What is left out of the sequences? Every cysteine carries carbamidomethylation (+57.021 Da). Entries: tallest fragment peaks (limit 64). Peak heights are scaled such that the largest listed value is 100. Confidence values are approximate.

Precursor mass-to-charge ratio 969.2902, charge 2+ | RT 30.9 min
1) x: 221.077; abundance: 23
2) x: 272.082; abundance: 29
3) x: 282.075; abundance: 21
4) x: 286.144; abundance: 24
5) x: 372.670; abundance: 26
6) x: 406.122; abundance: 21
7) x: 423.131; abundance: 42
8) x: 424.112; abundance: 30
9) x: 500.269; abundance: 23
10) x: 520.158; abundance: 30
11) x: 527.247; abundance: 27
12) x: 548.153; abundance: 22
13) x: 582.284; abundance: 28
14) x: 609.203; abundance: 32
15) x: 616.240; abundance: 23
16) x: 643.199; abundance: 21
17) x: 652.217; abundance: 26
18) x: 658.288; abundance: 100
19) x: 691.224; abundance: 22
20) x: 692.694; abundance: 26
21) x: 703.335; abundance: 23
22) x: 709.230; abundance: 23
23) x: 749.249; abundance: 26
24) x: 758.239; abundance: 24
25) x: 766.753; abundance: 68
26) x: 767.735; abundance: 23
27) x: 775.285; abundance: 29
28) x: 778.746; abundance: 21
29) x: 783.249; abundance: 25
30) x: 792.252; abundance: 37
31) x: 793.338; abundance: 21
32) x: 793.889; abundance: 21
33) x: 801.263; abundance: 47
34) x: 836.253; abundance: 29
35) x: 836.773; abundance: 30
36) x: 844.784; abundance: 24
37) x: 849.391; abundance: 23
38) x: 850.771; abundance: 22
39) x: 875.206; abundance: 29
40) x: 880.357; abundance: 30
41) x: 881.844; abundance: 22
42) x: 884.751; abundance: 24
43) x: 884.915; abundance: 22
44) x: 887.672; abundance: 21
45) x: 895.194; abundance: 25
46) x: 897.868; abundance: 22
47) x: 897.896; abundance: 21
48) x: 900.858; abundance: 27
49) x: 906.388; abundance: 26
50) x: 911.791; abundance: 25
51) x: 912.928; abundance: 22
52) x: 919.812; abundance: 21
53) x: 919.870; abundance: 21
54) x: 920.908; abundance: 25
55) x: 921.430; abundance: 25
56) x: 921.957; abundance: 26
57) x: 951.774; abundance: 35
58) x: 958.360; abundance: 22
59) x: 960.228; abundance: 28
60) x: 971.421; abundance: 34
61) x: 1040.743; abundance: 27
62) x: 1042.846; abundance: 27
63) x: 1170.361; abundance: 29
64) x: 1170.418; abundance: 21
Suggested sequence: SPLNDMS[Phospho]DDDDDDDSSD 60% or SPLNDMSDDDDDDDS[Phospho]SD 25%
Too few site-determining ions to place the modification firmly.
Taxon: Homo sapiens
Precursor neutral mass: 1936.566 Da
Ion assignments, taking the likeliest candidate: 221.08 -> y2, 423.13 -> y4, 520.16 -> y5-H2O, 527.25 -> b5, 658.29 -> b6, 1170.36 -> b10

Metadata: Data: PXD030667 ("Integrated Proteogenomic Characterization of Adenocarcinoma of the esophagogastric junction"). Sample: Homo sapiens. The sample was digested using trypsin. Source instrument: autoflex.